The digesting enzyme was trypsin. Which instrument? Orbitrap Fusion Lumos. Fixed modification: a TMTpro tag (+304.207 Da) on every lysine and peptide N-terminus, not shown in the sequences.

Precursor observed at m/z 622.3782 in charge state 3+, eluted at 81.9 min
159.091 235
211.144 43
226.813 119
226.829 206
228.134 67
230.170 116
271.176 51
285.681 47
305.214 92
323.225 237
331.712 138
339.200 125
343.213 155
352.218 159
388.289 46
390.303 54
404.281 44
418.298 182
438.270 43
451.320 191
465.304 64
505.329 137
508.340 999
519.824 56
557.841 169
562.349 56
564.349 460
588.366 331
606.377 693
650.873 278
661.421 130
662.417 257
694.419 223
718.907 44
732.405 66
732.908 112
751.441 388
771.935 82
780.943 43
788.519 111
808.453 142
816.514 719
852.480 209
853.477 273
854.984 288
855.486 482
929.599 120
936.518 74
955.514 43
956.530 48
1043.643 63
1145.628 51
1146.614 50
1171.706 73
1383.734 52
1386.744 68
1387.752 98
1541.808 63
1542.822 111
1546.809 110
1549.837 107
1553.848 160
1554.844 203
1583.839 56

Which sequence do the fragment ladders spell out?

Converting the precursor at m/z 622.3782 (3+) to neutral mass gives 1864.113 Da.

y ladder, starting at 19.018 for water plus a proton, read from the C-terminus:
y1 451.320: +432.302 = K(+304.21)
y2 508.340: +57.020 = G
y3 694.419: +186.079 = W
y4 751.441: +57.022 = G
y6 936.518: +185.077 = maybe A + N, or G + Q; order not shown
Intact peptide (MH+) less the final y ion: 928.60 = a gap, not read here

b ions: N-terminus first, starting mass one proton (1.007):
b1 418.298: +417.291 = L/I with the terminal +304.21
b2 505.329: +87.031 = S
b3 606.377: +101.048 = T
b5 816.514: +210.137 = maybe L/I + P; order not shown
b6 929.599: +113.085 = L/I
b7 1043.643: +114.044 = N
b? 1171.706: +128.063 = maybe Q, or A + G; order not shown
What is left from the last b ion to MH+ less water: 675.40 = a gap, not read here

b 1043.643 plus y 751.441 differs from the neutral mass plus two protons by 71.04 = A

Together the steps give LST{210.137}LNAGWGK, with each open stretch written as its mass. Leu and Ile weigh the same, so both are written L.

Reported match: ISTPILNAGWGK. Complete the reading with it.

210.137: PI, 210.137 by calculation
The peptide's calculated mass is 1864.107 Da.

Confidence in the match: 99%
Marked peaks: 451.320 is y1, 508.340 is y2, 694.419 is y3, 751.441 is y4, 936.518 is y6, 418.298 is b1, 505.329 is b2, 606.377 is b3, 816.514 is b5, 929.599 is b6, 1043.643 is b7, 1171.706 is b9, 339.200 is y3-NH3(2+), 588.366 is b3-H2O, 390.303 is a1, 788.519 is a5, 211.144 is PI internal, 228.134 is LN internal, 438.270 is PILN internal, 159.091 is immonium W, 305.214 is intact tag